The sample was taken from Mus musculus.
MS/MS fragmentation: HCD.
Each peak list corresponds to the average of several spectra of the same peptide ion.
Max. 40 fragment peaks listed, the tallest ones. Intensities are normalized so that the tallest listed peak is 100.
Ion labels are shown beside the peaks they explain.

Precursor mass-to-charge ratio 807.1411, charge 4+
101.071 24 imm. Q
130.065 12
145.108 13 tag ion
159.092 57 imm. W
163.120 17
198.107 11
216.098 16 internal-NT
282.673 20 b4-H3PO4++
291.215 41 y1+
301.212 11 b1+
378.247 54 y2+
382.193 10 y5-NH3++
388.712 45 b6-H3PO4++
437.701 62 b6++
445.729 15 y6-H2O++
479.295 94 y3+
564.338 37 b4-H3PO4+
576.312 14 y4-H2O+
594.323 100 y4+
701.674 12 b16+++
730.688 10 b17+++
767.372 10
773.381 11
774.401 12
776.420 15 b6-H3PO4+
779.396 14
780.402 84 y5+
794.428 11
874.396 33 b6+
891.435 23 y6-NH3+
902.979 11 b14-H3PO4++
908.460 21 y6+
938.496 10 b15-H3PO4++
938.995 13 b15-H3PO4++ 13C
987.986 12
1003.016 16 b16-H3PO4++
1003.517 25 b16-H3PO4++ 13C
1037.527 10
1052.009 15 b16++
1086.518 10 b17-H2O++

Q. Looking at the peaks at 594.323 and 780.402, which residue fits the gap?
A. The spacing comes out at 186.079. That corresponds to tryptophan (W), residue mass 186.079.

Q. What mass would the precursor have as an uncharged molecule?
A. Subtract 1.00728 from the m/z and multiply the result by 4: 3224.535 Da.

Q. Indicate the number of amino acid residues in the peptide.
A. Number of residues: 24.

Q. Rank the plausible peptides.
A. (itraq4)-RPPS(ph)PDPNTK(itraq4)VSEEAESQQWDTSK(itraq4) (confidence 99%)

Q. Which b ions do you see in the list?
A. b1, b6, b16 and b17.

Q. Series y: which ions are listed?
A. y1, y2, y3, y4, y5 and y6.